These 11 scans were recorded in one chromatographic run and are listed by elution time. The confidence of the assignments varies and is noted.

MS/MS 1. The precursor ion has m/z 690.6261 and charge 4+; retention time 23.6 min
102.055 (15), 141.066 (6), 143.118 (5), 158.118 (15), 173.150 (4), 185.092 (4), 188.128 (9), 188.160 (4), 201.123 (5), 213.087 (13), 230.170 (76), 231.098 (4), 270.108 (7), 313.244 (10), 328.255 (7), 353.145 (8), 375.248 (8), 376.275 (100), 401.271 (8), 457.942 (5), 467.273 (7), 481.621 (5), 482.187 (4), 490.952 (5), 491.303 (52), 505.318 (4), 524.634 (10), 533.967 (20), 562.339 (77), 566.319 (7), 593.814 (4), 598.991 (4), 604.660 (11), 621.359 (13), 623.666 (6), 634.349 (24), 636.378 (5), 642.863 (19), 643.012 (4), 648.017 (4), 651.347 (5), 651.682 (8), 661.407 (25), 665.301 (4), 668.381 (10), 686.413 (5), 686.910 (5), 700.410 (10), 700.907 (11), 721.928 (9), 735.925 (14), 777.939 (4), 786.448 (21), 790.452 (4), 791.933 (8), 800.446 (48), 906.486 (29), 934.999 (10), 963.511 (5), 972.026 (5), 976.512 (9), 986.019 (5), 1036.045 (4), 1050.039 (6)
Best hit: (+229.16)-QK(+229.16)QRE(+14.02)EQAEPDGTEVADK(+229.16), 40% / (+229.16)-QK(+229.16)QREE(+14.02)QAEPDGTEVADK(+229.16), 40% / (+229.16)-QK(+229.16)QR(+14.02)EEQAEPDGTEVADK(+229.16), 5%
These differ only in where the modification sits.
Peak assignments under the best match: {"376.275": "y1+", "491.303": "y2+", "562.339": "y3+", "661.407": "y4+", "790.452": "y5+", "636.378": "b6++", "700.410": "b7++", "467.273": "b7+++", "735.925": "b8++", "490.952": "b8+++", "800.446": "b9++", "533.967": "b9+++", "566.319": "b10+++", "906.486": "b11++", "604.660": "b11+++", "934.999": "b12++", "623.666": "b12+++", "1050.039": "b14++", "791.933": "b9-NH3++", "976.512": "b13-H2O++", "185.092": "internal PD-CO", "213.087": "internal PD", "231.098": "internal TE", "270.108": "internal PDG", "102.055": "E immonium", "230.170": "cleaved tag", "700.907": "b7++ isotope"}

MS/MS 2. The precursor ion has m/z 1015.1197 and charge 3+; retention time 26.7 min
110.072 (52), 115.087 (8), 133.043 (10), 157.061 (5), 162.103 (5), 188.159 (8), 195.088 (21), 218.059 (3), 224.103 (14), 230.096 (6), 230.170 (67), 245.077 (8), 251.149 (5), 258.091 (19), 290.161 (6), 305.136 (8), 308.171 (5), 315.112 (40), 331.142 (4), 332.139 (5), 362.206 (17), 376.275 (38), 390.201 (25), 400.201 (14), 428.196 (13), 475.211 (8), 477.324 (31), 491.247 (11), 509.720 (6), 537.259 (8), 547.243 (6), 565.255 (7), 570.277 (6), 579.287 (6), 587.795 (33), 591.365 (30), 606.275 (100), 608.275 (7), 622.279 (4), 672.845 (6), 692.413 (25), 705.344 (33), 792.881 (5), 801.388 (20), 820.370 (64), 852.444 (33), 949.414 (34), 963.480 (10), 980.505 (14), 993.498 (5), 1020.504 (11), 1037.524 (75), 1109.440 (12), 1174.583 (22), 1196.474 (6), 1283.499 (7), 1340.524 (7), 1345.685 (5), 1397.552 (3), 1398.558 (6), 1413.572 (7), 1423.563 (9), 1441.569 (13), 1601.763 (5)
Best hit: (+229.16)-C(+57.02)TDVDEC(+57.02)SSGTPC(+57.02)GLHGQC(+57.02)TNTK(+229.16) at M+1, 99%
Bonds covered: 20 of 22
From protein: Latent-transforming growth factor beta-binding protein 4 (Ltbp4, Q8K4G1)
Peak assignments: {"376.275": "y1+", "477.324": "y2+", "591.365": "y3+", "692.413": "y4+", "852.444": "y5+", "980.505": "y6+", "1037.524": "y7+", "1174.583": "y8+", "587.795": "y8++", "672.845": "y10++", "1601.763": "y12+", "801.388": "y12++", "390.201": "b1+", "491.247": "b2+", "606.275": "b3+", "705.344": "b4+", "820.370": "b5+", "949.414": "b6+", "1109.440": "b7+", "1196.474": "b8+", "1283.499": "b9+", "1340.524": "b10+", "1441.569": "b11+", "963.480": "y6-NH3+", "1020.504": "y7-NH3+", "579.287": "y8-NH3++", "792.881": "y12-NH3++", "1423.563": "b11-H2O+", "362.206": "a1+", "1413.572": "a11+", "195.088": "internal HG", "218.059": "internal C(+57.02)G", "230.096": "internal PC(+57.02)-CO", "245.077": "internal DE", "251.149": "internal LH", "258.091": "internal PC(+57.02)", "308.171": "internal GLH", "315.112": "internal PC(+57.02)G", "331.142": "internal C(+57.02)GL", "428.196": "internal PC(+57.02)GL", "565.255": "internal PC(+57.02)GLH", "622.279": "internal PC(+57.02)GLHG", "110.072": "H immonium", "133.043": "C(cam) immonium", "230.170": "cleaved tag"}

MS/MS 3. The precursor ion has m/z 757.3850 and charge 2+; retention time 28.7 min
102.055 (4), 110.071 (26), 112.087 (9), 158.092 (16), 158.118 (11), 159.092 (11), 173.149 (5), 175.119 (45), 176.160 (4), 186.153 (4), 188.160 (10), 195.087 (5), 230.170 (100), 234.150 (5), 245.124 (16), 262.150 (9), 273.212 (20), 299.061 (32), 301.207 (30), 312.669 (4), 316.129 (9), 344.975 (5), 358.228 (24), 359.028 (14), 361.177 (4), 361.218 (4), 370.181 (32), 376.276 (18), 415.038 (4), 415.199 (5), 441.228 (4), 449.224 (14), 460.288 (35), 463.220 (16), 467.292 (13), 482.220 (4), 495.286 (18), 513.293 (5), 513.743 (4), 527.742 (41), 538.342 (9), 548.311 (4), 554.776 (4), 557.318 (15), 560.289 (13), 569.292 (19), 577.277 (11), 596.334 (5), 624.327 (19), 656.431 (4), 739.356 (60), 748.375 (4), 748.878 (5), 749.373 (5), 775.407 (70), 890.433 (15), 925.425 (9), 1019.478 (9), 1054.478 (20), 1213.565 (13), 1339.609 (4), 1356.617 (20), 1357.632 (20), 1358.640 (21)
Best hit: (+229.16)-AGHEDWEVVSR, 99%
Bonds covered: 10 of 10
From protein: Starch-binding domain-containing protein 1 (Stbd1, Q8C7E7)
Peak assignments: {"175.119": "y1+", "262.150": "y2+", "361.218": "y3+", "460.288": "y4+", "775.407": "y6+", "890.433": "y7+", "1019.478": "y8+", "1213.565": "y10+", "301.207": "b1+", "358.228": "b2+", "495.286": "b3+", "624.327": "b4+", "739.356": "b5+", "370.181": "b5++", "463.220": "b6++", "1054.478": "b7+", "527.742": "b7++", "577.277": "b8++", "158.092": "y1-NH3+", "245.124": "y2-NH3+", "361.177": "b5-H2O++", "273.212": "a1+", "467.292": "a3+", "596.334": "a4+", "748.375": "parent-H2O++", "195.087": "internal GH", "316.129": "internal WE", "415.199": "internal WEV", "102.055": "E immonium", "110.071": "H immonium", "112.087": "R-NH3 immonium", "159.092": "W immonium", "230.170": "cleaved tag", "748.878": "parent-H2O++ isotope"}

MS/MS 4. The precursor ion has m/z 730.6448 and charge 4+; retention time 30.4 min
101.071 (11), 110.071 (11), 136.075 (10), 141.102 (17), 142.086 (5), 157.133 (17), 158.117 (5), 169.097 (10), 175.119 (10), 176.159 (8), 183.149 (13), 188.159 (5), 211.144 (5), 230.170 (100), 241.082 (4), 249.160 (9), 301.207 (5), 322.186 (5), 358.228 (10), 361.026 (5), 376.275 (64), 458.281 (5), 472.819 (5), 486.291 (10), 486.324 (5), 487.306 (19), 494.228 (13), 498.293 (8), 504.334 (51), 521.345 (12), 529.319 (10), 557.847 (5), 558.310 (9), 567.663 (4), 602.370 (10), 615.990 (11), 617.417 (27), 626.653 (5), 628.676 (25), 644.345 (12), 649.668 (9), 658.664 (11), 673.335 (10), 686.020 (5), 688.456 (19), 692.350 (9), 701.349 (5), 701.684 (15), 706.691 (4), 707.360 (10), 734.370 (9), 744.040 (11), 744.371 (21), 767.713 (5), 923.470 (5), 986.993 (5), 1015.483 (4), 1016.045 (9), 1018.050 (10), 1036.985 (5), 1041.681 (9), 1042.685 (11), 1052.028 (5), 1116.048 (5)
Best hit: (+229.16)-QAEDRC(+57.02)K(+229.16)QLEEEQQALQK(+229.16) at M+1, 98%
Bonds covered: 9 of 17
From protein: Tropomyosin beta chain (Tpm2, P58774)
Peak assignments: {"376.275": "y1+", "504.334": "y2+", "617.417": "y3+", "688.456": "y4+", "358.228": "b1+", "558.310": "b3+", "673.335": "b4+", "923.470": "b11++", "615.990": "b11+++", "1052.028": "b13++", "701.684": "b13+++", "1116.048": "b14++", "744.371": "b14+++", "486.324": "y2-H2O+", "487.306": "y2-NH3+", "101.071": "Q immonium", "230.170": "cleaved tag"}

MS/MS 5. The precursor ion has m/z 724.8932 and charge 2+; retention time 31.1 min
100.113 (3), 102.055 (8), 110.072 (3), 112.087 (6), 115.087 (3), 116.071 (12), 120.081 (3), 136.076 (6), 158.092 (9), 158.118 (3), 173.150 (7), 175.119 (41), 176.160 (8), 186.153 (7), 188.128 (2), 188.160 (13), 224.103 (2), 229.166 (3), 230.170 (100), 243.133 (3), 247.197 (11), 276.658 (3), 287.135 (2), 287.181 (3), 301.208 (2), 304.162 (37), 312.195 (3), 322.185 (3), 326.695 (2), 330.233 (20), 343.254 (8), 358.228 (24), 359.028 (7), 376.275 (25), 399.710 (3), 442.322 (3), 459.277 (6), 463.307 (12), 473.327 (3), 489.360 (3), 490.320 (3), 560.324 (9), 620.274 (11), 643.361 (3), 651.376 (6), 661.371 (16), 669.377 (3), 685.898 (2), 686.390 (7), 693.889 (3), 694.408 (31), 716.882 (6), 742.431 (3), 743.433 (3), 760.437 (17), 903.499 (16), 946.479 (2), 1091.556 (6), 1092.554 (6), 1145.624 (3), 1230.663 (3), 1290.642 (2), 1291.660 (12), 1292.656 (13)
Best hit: (+229.16)-QTTTVE(+14.02)LEER, 90%
Bonds covered: 8 of 9
From protein: Myomesin-3 (Myom3, A2ABU4)
Peak assignments: {"175.119": "y1+", "304.162": "y2+", "1091.556": "y9+", "358.228": "b1+", "459.277": "b2+", "560.324": "b3+", "661.371": "b4+", "760.437": "b5+", "903.499": "b6+", "1145.624": "b8+", "158.092": "y1-NH3+", "287.135": "y2-NH3+", "643.361": "b4-H2O+", "742.431": "b5-H2O+", "330.233": "a1+", "102.055": "E immonium", "112.087": "R-NH3 immonium", "230.170": "cleaved tag", "1092.554": "y9+ isotope"}

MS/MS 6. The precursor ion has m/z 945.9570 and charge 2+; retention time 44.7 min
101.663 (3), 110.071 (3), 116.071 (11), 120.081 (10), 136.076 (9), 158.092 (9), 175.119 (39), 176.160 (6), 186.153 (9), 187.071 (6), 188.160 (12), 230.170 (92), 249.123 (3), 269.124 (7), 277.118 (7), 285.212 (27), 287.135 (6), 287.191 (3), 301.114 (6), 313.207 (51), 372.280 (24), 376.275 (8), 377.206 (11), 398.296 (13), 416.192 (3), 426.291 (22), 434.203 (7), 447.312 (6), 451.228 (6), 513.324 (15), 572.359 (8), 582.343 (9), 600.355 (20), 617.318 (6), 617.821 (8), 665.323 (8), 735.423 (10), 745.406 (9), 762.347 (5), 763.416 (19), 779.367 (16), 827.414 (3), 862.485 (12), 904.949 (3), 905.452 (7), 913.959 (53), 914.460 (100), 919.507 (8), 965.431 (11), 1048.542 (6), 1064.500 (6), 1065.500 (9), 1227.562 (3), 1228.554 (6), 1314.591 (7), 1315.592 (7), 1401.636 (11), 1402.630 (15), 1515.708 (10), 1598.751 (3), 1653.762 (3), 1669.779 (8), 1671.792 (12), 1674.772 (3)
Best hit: (+229.16)-M(+15.99)ISSYVGENAE(+14.02)FER, 85%
Bonds covered: 10 of 13
From protein: Succinyl-CoA:3-ketoacid coenzyme A transferase 1, mitochondrial (Oxct1, Q9D0K2)
Peak assignments: {"175.119": "y1+", "451.228": "y3+", "665.323": "y5+", "779.367": "y6+", "965.431": "y8+", "1064.500": "y9+", "1227.562": "y10+", "1314.591": "y11+", "1401.636": "y12+", "377.206": "b1+", "827.414": "b5+", "158.092": "y1-NH3+", "287.135": "y2-NH3+", "434.203": "y3-NH3+", "762.347": "y6-NH3+", "426.291": "b2-CH4SO+", "513.324": "b3-CH4SO+", "600.355": "b4-CH4SO+", "763.416": "b5-CH4SO+", "862.485": "b6-CH4SO+", "919.507": "b7-CH4SO+", "913.959": "parent-CH4SO++", "120.081": "F immonium", "136.076": "Y immonium", "230.170": "cleaved tag", "914.460": "parent-CH4SO++ isotope", "1315.592": "y11+ isotope", "1402.630": "y12+ isotope"}

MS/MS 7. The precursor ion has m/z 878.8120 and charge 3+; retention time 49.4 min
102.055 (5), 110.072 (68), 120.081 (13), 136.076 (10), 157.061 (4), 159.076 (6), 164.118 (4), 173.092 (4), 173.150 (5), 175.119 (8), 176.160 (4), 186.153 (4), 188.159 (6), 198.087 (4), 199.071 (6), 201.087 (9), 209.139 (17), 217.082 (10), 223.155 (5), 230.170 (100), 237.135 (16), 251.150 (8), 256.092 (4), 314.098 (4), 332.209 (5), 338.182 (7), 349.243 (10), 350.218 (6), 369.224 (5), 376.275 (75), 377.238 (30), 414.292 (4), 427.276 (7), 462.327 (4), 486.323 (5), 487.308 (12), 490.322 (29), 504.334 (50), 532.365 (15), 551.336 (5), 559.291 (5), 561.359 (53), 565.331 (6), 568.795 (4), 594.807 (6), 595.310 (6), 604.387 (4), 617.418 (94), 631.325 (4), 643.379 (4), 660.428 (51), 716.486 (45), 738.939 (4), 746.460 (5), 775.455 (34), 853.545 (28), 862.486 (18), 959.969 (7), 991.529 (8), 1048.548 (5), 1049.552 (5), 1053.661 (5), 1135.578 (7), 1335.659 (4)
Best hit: (+229.16)-FLAVN(+0.98)SEGSAESSASLHVIQK(+229.16) at M+1, 90%
Bonds covered: 16 of 20
From protein: Isoform 3 of Titin (Ttn, A2ASS6-3)
Peak assignments: {"376.275": "y1+", "504.334": "y2+", "617.418": "y3+", "716.486": "y4+", "853.545": "y5+", "427.276": "y5++", "1053.661": "y7+", "377.238": "b1+", "490.322": "b2+", "561.359": "b3+", "660.428": "b4+", "775.455": "b5+", "862.486": "b6+", "991.529": "b7+", "1048.548": "b8+", "1135.578": "b9+", "1335.659": "b11+", "486.323": "y2-H2O+", "487.308": "y2-NH3+", "349.243": "a1+", "462.327": "a2+", "159.076": "internal SA", "173.092": "internal AE-CO", "199.071": "internal SE-H2O", "201.087": "internal AE", "209.139": "internal HV-CO", "217.082": "internal SE", "223.155": "internal LH-CO", "237.135": "internal HV", "251.150": "internal LH", "338.182": "internal SLH", "350.218": "internal LHV", "102.055": "E immonium", "110.072": "H immonium", "120.081": "F immonium", "230.170": "cleaved tag", "1049.552": "b8+ isotope"}

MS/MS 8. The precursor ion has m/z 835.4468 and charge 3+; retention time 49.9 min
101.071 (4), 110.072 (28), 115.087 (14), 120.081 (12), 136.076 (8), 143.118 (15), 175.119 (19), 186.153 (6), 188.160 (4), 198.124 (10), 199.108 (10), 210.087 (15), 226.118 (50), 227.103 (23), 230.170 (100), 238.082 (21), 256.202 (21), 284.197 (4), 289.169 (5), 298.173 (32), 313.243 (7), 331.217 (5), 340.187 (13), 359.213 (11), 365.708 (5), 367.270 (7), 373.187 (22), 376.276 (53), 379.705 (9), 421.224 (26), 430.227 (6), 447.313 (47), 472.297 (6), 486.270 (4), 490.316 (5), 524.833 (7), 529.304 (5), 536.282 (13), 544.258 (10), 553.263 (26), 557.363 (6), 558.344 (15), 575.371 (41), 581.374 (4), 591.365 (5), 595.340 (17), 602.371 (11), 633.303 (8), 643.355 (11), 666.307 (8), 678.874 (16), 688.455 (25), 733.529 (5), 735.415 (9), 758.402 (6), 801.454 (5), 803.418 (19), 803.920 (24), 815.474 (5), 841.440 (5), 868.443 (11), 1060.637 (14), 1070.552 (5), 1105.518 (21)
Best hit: (+229.16)-HK(+100.02)YTMDPELPQFIQAK(+229.16), 85%
Bonds covered: 10 of 15
Peak assignments: {"376.276": "y1+", "447.313": "y2+", "575.371": "y3+", "688.455": "y4+", "1060.637": "y7+", "595.340": "b2+", "298.173": "b2++", "758.402": "b3+", "379.705": "b3++", "430.227": "b4++", "1105.518": "b6+", "553.263": "b6++", "666.307": "b8++", "557.363": "y3-H2O+", "558.344": "y3-NH3+", "289.169": "b2-H2O++", "841.440": "b4-H2O+", "421.224": "b4-H2O++", "544.258": "b6-H2O++", "198.124": "internal PQ-CO", "199.108": "internal PE-CO", "226.118": "internal PQ", "227.103": "internal PE", "340.187": "internal PEL", "373.187": "internal PQF", "486.270": "internal LPQF", "101.071": "Q immonium", "110.072": "H immonium", "120.081": "F immonium", "136.076": "Y immonium", "230.170": "cleaved tag"}

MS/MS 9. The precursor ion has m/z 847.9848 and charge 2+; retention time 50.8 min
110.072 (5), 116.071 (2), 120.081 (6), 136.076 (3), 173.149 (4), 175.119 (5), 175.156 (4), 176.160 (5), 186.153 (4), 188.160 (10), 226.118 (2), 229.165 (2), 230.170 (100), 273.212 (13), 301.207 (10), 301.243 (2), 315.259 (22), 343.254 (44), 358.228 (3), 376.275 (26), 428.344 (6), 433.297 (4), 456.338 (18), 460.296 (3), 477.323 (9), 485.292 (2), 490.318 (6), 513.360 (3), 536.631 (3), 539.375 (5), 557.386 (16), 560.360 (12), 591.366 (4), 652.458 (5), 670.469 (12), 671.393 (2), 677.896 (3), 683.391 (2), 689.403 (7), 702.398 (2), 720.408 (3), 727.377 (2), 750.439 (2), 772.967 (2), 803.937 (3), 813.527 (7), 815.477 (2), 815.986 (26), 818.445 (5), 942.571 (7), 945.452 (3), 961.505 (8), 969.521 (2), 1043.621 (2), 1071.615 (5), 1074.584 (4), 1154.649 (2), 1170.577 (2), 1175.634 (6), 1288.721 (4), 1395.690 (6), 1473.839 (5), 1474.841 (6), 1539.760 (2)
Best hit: (+229.16)-LITLE(+14.02)EEM(+15.99)TK(+229.16), 90%
Bonds covered: 9 of 9
From protein: Protein disulfide-isomerase (P4hb, P09103)
Peak assignments: {"376.275": "y1+", "477.323": "y2+", "343.254": "b1+", "456.338": "b2+", "557.386": "b3+", "670.469": "b4+", "813.527": "b5+", "942.571": "b6+", "1071.615": "b7+", "460.296": "y2-NH3+", "560.360": "y3-CH4SO+", "689.403": "y4-CH4SO+", "818.445": "y5-CH4SO+", "961.505": "y6-CH4SO+", "1074.584": "y7-CH4SO+", "1175.634": "y8-CH4SO+", "1288.721": "y9-CH4SO+", "539.375": "b3-H2O+", "652.458": "b4-H2O+", "1154.649": "b8-CH4SO+", "315.259": "a1+", "428.344": "a2+", "1043.621": "a7+", "815.986": "parent-CH4SO++", "230.170": "cleaved tag"}

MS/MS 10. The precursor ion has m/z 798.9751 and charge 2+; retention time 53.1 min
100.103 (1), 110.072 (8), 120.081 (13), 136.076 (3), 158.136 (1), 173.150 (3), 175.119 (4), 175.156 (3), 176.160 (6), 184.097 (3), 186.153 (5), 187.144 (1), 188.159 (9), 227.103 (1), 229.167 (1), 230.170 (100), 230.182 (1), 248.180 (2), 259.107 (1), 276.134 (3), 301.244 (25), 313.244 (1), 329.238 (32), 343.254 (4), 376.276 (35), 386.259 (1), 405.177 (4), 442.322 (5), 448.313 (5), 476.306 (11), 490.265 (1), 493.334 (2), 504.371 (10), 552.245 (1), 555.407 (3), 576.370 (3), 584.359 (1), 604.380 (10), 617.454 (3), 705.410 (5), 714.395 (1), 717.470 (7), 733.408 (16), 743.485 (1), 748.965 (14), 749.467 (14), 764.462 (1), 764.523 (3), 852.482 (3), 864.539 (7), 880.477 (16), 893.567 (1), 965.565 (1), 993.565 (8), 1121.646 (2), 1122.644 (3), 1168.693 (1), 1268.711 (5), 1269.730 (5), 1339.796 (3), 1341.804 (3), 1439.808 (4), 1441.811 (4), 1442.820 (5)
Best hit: (+229.16)-VFQEFIK(+100.02)K(+229.16), 85%
Bonds covered: 6 of 7
From protein: Annexin A6 (Anxa6, P14824)
Peak assignments: {"376.276": "y1+", "717.470": "y3+", "864.539": "y4+", "1121.646": "y6+", "1268.711": "y7+", "329.238": "b1+", "476.306": "b2+", "733.408": "b4+", "880.477": "b5+", "993.565": "b6+", "301.244": "a1+", "448.313": "a2+", "576.370": "a3+", "705.410": "a4+", "852.482": "a5+", "965.565": "a6+", "276.134": "internal FQ", "405.177": "internal FQE", "552.245": "internal FQEF", "120.081": "F immonium", "230.170": "cleaved tag", "1122.644": "y6+ isotope"}

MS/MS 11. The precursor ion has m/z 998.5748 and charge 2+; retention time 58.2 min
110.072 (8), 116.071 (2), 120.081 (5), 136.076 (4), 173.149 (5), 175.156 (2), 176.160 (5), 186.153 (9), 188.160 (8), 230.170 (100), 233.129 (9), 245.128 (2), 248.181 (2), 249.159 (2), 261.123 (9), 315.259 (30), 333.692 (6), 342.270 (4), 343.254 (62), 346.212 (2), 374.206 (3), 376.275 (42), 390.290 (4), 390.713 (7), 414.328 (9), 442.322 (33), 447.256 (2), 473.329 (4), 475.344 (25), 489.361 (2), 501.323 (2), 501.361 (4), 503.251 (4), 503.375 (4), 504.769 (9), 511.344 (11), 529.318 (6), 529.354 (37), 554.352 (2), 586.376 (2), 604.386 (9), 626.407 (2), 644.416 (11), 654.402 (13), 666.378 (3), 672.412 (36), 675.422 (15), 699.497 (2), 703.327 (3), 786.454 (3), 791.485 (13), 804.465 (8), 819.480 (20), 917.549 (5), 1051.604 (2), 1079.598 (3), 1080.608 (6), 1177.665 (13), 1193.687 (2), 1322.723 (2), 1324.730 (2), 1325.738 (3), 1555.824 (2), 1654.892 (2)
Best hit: (+229.16)-LVSE(+14.02)FPYIEAEVK(+229.16), 90%
Bonds covered: 12 of 12
From protein: Glycerol-3-phosphate dehydrogenase, mitochondrial (Gpd2, Q64521)
Peak assignments: {"376.275": "y1+", "475.344": "y2+", "604.386": "y3+", "675.422": "y4+", "804.465": "y5+", "917.549": "y6+", "1080.608": "y7+", "1177.665": "y8+", "1324.730": "y9+", "343.254": "b1+", "442.322": "b2+", "529.354": "b3+", "672.412": "b4+", "819.480": "b5+", "1079.598": "b7+", "586.376": "y3-H2O+", "786.454": "y5-H2O+", "511.344": "b3-H2O+", "654.402": "b4-H2O+", "315.259": "a1+", "414.328": "a2+", "501.361": "a3+", "644.416": "a4+", "791.485": "a5+", "1051.604": "a7+", "233.129": "internal PY-CO", "245.128": "internal FP", "261.123": "internal PY", "374.206": "internal PYI", "503.251": "internal PYIE", "703.327": "internal PYIEAE", "120.081": "F immonium", "136.076": "Y immonium", "230.170": "cleaved tag", "1325.738": "y9+ isotope"}

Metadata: The sample was prepared from Mus musculus. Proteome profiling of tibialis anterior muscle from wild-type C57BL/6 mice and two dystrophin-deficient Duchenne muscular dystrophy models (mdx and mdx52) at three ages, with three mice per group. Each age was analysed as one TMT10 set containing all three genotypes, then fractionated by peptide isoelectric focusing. Conditions of this sample: strain: C57BL/6 background; material: tibialis anterior muscle; health: mixed: healthy and Duchenne muscular dystrophy models; multiplexed genotypes: wild type, mdx, mdx52 (3 mice each); fraction: IEF fraction 57. enzyme=trypsin. Mass spectrometer Q Exactive, fragmentation HCD.